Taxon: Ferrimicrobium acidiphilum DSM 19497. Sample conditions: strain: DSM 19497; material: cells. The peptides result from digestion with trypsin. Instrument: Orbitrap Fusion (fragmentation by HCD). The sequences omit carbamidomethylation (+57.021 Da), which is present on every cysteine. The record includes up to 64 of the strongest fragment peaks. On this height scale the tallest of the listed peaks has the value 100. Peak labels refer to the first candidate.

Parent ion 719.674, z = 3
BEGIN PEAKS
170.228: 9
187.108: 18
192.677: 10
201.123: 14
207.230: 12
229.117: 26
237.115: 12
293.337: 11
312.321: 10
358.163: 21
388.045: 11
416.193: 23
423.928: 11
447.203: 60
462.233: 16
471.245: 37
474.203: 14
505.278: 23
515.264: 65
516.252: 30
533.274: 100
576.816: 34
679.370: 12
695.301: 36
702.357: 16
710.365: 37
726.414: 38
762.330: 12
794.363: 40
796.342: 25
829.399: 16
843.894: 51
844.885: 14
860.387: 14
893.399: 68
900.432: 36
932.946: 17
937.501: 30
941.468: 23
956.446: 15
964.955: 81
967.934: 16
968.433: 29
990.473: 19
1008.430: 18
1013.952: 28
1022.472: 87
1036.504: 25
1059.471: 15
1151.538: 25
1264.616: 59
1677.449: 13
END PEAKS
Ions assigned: y6 (695.301); y7 +T (796.342); y8 +P (893.399); y8++ (447.203); y9 +D (1008.430); y14++ (794.363); y15++ +V (843.894); y16++ +L (900.432); y17++ +E (964.955); y18++ +D (1022.472); b2 +ID (229.117); b3 +E (358.163); b4 +L (471.245); b6 +VR (726.414); b8 +PN (937.501); b11 +PDD (1264.616); y8-CH4SO (829.399); y17-NH3++ (956.446); y18-CH4SO++ (990.473); y18-NH3++ (1013.952); a2 (201.123)
Peptide call: IDELVRPNPDDPTGNAM(ox)MR - about even, 55%; IDELVRPNPDDPTGNAMM(ox)R - about even, 40%
From protein: Isoleucine--tRNA ligase (ileS, A0A0D8FWJ5); Residues: 523-541; Organism: Ferrimicrobium acidiphilum